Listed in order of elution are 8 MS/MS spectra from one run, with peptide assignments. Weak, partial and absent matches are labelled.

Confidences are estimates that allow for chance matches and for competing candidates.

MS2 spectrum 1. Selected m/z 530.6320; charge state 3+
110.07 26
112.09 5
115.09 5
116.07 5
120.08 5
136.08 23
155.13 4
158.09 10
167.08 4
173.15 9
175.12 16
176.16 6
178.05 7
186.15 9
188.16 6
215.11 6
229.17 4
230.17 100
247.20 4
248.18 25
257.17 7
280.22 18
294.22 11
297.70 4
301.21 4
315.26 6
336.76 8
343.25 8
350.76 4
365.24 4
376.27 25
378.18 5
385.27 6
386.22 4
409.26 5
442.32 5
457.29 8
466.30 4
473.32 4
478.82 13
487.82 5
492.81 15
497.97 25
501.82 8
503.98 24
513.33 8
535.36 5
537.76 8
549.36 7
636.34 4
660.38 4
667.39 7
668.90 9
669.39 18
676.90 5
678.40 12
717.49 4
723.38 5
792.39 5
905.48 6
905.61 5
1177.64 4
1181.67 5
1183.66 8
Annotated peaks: 230.17 tag ion, 497.97 precursor-H3PO4³⁺, 136.08 immonium Y, 175.12 y1, 492.81 b6-H3PO4²⁺, 294.22 b1²⁺, 158.09 y1-NH3, 457.29 b5-H3PO4²⁺, 549.36 b7-H3PO4²⁺, 215.11 y2-NH3, 385.27 b3-H3PO4²⁺, 905.48 y9-H3PO4, 792.39 y8-H3PO4, 112.09 immonium R-NH3, 723.38 y7, 378.18 y3-NH3, 350.76 b2²⁺, 636.34 y6
Best match: [+229.1629]-K[+229.1629]LS[+79.9663]SGALYGR, probability 0.99

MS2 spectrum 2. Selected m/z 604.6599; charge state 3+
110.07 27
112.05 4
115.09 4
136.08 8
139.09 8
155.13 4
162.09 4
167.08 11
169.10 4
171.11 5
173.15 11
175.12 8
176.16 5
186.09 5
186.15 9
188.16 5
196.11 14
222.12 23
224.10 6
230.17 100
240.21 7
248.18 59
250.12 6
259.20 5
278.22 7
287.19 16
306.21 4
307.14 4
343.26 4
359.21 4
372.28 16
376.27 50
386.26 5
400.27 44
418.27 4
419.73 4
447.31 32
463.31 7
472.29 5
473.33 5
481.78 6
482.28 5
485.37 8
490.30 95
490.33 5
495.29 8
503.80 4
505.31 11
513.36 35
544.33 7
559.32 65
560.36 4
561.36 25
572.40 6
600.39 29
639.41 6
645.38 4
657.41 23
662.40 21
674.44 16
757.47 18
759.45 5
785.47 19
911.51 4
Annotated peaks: 230.17 tag ion, 376.27 y1, 400.27 b2, 513.36 b3, 447.31 y2, 600.39 b4, 561.36 y3, 657.41 b5, 662.40 y4, 785.47 b6, 757.47 a6, 287.19 b1, 372.28 a2, 485.37 a3, 544.33 y3-NH3, 572.40 a4, 639.41 b5-H2O, 759.45 y5, 259.20 a1, 645.38 y4-NH3
Best match: [+229.1629]-GLLSGQTS[+79.9663]PTNAK[+229.1629], probability 0.75; [+229.1629]-GLLSGQT[+79.9663]SPTNAK[+229.1629], probability 0.25

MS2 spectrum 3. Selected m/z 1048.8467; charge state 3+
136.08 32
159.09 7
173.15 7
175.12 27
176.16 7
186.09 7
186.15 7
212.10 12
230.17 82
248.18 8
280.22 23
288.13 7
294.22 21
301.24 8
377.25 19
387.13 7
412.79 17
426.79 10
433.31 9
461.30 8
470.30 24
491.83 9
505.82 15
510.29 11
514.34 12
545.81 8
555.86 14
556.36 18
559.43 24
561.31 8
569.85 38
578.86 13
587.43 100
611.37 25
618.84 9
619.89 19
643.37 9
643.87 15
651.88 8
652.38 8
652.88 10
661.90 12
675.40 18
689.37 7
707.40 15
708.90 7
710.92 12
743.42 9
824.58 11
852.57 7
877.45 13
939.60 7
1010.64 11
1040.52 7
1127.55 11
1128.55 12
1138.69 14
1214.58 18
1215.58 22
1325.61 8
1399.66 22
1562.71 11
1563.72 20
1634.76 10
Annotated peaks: 587.43 b1, 230.17 tag ion, 569.85 b7-H3PO4²⁺, 136.08 immonium Y, 175.12 y1, 470.30 b5-H3PO4²⁺, 559.43 a1, 1215.58 y10+i, 1399.66 y12, 294.22 b1²⁺, 1563.72 y13+i, 377.25 b3-H3PO4²⁺, 1214.58 y10, 505.82 b6-H3PO4²⁺, 707.40 b9-H3PO4²⁺, 643.87 b8-H3PO4²⁺+i, 1138.69 b7-H3PO4, 877.45 y7, 1128.55 y9+i, 1127.55 y9, 510.29 b5-H2O²⁺, 1010.64 b6-H3PO4, 1562.71 y13, 426.79 b4-H3PO4²⁺, 643.37 b8-H3PO4²⁺, 618.84 b7²⁺, 561.31 y4, 545.81 b6-H2O²⁺, 1325.61 y11-NH3, 159.09 immonium W, 1040.52 y8, 288.13 TW internal, 852.57 b4-H3PO4, 939.60 b5-H3PO4, 186.09 GQ internal, 689.37 y5
Best match: [+229.1629]-K[+229.1629]PS[+79.9663]VSAQM[+15.9949]QAYGQSSYSTQTWVR, probability 0.98

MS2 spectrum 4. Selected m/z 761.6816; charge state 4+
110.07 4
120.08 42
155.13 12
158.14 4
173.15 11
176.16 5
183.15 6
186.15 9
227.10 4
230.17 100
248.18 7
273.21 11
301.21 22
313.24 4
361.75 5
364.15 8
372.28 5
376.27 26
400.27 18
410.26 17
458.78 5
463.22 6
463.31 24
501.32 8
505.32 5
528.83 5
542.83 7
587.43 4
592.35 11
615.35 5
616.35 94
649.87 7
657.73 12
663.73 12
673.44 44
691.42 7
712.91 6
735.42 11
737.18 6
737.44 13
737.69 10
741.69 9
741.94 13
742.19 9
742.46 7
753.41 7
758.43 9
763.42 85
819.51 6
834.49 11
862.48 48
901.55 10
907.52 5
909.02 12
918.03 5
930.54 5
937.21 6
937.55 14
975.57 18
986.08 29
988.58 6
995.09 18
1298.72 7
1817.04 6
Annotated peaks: 230.17 tag ion, 616.35 b4, 763.42 b5, 862.48 b6, 673.44 y4, 120.08 immonium F, 986.08 y11-H3PO4²⁺, 376.27 y1, 463.31 y2, 301.21 b1, 975.57 b7, 400.27 b2, 737.44 precursor-H3PO4⁴⁺+i, 834.49 a6, 735.42 b13³⁺, 273.21 a1, 737.69 precursor-H3PO4⁴⁺+2i, 364.15 TDF internal, 501.32 b3, 742.46 y5-H3PO4, 463.22 VTDF internal, 737.18 precursor-H3PO4⁴⁺, 372.28 a2, 227.10 PE internal
Best match: [+229.1629]-AVTDFVIPEC[+57.0215]QK[+229.1629]K[+229.1629]S[+79.9663]PISK[+229.1629], probability 0.99

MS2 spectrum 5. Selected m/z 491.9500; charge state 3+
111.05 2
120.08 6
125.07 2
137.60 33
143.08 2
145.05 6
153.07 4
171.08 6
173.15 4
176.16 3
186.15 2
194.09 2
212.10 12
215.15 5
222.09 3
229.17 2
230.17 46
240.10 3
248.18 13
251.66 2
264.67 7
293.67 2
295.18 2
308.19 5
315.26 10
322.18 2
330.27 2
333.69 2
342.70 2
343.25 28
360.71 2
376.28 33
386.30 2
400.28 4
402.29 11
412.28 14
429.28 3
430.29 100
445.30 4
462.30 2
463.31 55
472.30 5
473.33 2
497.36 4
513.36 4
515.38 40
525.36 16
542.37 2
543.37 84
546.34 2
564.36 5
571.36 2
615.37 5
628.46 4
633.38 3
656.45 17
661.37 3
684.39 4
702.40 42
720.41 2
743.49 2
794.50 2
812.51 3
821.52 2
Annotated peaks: 430.29 b2, 543.37 b3, 463.31 y2, 230.17 tag ion, 515.38 a3, 376.28 y1, 343.25 b1, 656.45 b4, 525.36 b3-H2O, 412.28 b2-H2O, 402.29 a2, 315.26 a1, 564.36 y3, 628.46 a4, 445.30 y2-H2O, 812.51 b6-H3PO4, 633.38 y4-H3PO4, 720.41 y5-H3PO4, 546.34 y3-H2O, 743.49 b5, 360.71 y5-H3PO4²⁺
Best match: [+229.1629]-LSLLSS[+79.9663]TSK[+229.1629], probability 0.90

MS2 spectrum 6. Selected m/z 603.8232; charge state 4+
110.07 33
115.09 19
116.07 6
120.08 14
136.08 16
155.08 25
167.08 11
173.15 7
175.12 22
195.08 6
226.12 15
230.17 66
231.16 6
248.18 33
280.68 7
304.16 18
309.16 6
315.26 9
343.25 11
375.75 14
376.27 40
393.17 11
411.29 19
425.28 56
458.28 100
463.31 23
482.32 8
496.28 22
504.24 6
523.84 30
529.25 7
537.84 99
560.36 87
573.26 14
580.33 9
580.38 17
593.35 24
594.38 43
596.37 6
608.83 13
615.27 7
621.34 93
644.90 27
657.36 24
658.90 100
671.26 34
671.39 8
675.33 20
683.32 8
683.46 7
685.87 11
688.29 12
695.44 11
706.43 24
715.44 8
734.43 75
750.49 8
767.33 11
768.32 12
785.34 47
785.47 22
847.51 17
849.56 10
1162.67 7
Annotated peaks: 458.28 b2, 621.34 b3, 560.36 y3, 734.43 b4, 230.17 tag ion, 376.27 y1, 110.07 immonium H, 155.08 PG internal, 706.43 a4, 593.35 a3, 657.36 y11-H3PO4²⁺, 463.31 y2, 785.47 y5, 496.28 y7-H3PO4²⁺, 847.51 b5, 136.08 immonium Y, 226.12 PQ internal, 608.83 y10-H3PO4²⁺, 343.25 b1, 685.87 y12-H3PO4²⁺, 315.26 a1, 580.33 y9-H3PO4²⁺, 671.39 y4-NH3, 280.68 y3²⁺, 309.16 PGPG internal
Best match: [+229.1629]-IDYLLPGPGPAHS[+79.9663]PQPSK[+229.1629], probability 0.99

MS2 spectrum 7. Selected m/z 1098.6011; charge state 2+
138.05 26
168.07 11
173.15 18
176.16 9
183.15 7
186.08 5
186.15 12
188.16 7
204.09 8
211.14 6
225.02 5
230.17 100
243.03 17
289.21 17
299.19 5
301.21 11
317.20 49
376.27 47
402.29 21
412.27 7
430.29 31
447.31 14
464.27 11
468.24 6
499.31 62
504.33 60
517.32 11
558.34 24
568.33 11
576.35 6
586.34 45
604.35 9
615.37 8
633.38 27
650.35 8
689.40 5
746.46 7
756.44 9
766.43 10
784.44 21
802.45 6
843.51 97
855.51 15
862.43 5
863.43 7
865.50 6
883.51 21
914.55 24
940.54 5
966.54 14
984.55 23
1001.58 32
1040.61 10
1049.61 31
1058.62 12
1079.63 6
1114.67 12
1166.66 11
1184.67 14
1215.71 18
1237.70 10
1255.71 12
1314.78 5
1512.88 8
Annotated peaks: 230.17 tag ion, 843.51 y6, 499.31 b3-H2O, 504.33 y3, 317.20 b1, 376.27 y1, 586.34 b4-H3PO4, 1001.58 y8, 430.29 b2, 1049.61 precursor-H3PO4²⁺, 633.38 y4, 914.55 y7, 984.55 b8-H3PO4, 883.51 b7-H3PO4, 784.44 b6-H3PO4, 402.29 a2, 1215.71 y10, 289.21 a1, 447.31 y2, 1184.67 b10-H3PO4, 1114.67 y9, 1255.71 b11-H3PO4, 517.32 b3, 615.37 y4-H2O, 1512.88 y13, 746.46 y5, 183.15 PL-CO internal, 412.27 b2-H2O, 468.24 PLEGA internal, 211.14 PL internal, 1314.78 y11
Best match: [+229.1629]-SLSS[+79.9663]PTVTLSAPLEGAK[+229.1629], probability 0.80; [+229.1629]-SLSSPT[+79.9663]VTLSAPLEGAK[+229.1629], probability 0.15

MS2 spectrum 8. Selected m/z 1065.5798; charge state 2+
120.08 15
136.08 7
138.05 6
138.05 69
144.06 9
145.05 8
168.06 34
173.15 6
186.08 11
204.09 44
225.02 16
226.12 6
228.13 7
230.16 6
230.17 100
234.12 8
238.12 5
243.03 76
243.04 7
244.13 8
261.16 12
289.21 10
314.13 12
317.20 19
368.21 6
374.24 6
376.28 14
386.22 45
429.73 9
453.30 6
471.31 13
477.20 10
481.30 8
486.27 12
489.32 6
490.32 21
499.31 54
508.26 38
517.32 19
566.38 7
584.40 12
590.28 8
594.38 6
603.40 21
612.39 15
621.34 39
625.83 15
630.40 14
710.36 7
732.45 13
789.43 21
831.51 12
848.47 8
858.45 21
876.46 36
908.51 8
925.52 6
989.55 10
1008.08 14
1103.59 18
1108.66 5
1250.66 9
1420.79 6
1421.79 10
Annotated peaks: 230.17 tag ion, 499.31 b3-H3PO4, 386.22 b2-H3PO4, 603.40 y3, 490.32 y2, 317.20 b1, 612.39 b4-H3PO4, 376.28 y1, 732.45 y4, 831.51 y5, 314.13 PTD internal, 289.21 a1, 477.20 PTDY internal, 1421.79 y10+i, 590.28 PTDYL internal, 710.36 b4, 136.08 immonium Y, 1420.79 y10, 925.52 b7-H3PO4
Best match: [+229.1629]-SS[+79.9663]LLPTDYLVEINK[+229.1629], probability 0.85; [+229.1629]-SSLLPT[+79.9663]DYLVEINK[+229.1629], probability 0.10

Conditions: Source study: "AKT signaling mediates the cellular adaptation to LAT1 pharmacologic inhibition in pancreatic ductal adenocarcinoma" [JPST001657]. The sample was obtained from Homo sapiens. Digest: trypsin. Measured on Q Exactive.